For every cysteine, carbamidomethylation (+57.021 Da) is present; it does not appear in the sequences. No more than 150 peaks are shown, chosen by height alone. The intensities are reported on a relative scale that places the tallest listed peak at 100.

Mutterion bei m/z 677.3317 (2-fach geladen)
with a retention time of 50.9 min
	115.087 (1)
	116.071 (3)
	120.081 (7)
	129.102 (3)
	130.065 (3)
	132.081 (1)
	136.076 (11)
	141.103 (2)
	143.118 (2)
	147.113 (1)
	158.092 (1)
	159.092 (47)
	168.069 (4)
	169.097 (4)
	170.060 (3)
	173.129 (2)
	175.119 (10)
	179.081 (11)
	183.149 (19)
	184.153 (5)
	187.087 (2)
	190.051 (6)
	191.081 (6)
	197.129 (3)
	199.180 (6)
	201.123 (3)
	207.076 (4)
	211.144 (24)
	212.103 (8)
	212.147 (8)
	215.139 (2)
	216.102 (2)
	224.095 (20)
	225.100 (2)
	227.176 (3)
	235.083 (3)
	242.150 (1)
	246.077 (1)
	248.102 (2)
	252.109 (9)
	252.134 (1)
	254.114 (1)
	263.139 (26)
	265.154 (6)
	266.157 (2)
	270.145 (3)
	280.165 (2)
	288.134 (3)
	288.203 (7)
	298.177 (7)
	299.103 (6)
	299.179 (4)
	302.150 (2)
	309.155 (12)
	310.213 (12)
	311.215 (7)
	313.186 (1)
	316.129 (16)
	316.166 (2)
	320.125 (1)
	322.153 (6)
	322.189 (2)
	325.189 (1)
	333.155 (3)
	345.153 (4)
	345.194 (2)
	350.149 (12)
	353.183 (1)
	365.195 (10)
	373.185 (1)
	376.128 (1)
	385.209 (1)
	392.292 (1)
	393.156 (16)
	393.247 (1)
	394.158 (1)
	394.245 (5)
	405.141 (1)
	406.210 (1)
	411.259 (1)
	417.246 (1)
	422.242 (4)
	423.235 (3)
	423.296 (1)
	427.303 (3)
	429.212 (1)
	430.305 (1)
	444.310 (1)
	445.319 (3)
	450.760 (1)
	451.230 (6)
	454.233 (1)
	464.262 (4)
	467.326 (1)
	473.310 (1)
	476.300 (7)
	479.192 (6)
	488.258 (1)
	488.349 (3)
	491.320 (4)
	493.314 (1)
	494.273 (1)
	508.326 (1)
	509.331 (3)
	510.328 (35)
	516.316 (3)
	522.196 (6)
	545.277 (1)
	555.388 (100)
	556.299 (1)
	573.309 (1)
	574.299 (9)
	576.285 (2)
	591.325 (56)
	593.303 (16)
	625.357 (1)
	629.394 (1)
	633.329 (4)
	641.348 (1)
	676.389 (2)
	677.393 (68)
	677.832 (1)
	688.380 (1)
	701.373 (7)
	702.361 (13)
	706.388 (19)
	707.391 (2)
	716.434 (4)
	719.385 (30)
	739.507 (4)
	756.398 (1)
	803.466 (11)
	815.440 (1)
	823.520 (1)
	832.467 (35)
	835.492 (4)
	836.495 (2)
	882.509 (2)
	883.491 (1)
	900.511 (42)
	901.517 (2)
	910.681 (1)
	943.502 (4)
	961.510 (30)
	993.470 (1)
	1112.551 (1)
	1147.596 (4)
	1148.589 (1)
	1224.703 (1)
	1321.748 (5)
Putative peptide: (carb)-YWEIQPATFR - 85% or something else - 15%
Modifications: carbamylation on the N-terminus; Formula: C64H88N16O17; Calculated monoisotopic mass: 1352.6513 Da; Mass error: -1.8 ppm; Share of listed intensity explained: 30%; Taxon: Mus musculus; Observed mass: 1352.649 Da; Residues whose order the peaks leave open: none
Ion assignments: 120.081: imm F, 136.076: imm Y, 158.092: y1-17, 159.092: imm W, 175.119: y1, 179.081: a1, 207.076: b1, 252.134: int PAT-18, 270.145: int PAT, 322.189: y2, 393.156: b2, 394.158: b2 13C, 406.210: y3-17, 423.235: y3, 429.212: int WEI, 494.273: y4, 522.196: b3, 573.309: y5-18, 574.299: y9^2, 591.325: y5, 701.373: y6-18, 702.361: y6-17, 719.385: y6, 815.440: y7-17, 832.467: y7, 943.502: y8-18, 961.510: y8, 1147.596: y9

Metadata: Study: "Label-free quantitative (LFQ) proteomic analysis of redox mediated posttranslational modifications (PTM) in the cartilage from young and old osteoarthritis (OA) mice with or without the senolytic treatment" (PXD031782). Organism(s): Mus musculus. Experimental condition: strain: C57BL/6; material: knee joint cartilage; health: osteoarthritis (anterior cruciate ligament transection). Proteins were digested with trypsin. Instrument of acquisition: Q Exactive HF.